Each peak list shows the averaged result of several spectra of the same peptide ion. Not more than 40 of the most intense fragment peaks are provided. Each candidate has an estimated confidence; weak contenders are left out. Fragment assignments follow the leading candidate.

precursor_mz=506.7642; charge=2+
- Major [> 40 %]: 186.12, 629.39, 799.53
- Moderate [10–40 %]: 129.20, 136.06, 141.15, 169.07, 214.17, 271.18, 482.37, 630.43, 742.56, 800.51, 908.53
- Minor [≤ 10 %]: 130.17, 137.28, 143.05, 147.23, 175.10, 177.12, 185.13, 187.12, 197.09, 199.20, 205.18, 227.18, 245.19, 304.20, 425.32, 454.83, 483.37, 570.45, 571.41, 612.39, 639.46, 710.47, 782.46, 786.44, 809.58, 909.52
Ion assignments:
175.10  y1 +R
425.32  y3 +YS
482.37  y4 +G
629.39  y5 +F
742.56  y6 +I
799.53  y7 +G
214.17  b2 +NV
271.18  b3 +G
245.19  y2-NH3
612.39  y5-NH3
782.46  y7-NH3
197.09  b2-NH3
570.45  b6-H2O
186.12  a2
136.06  imm(Y)
483.37  y4 isotope
630.43  y5 isotope
800.51  y7 isotope
Peptide: NVGIFGYSR (99%)
Formula: C46H69N13O13; Bond coverage: 6 of 8; Residues the ladder does not order: N1-V2, Y7-S8

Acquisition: Species: Zea mays. MS/MS fragmentation: HCD. Expect fragment mass errors of up to 0.5 m/z.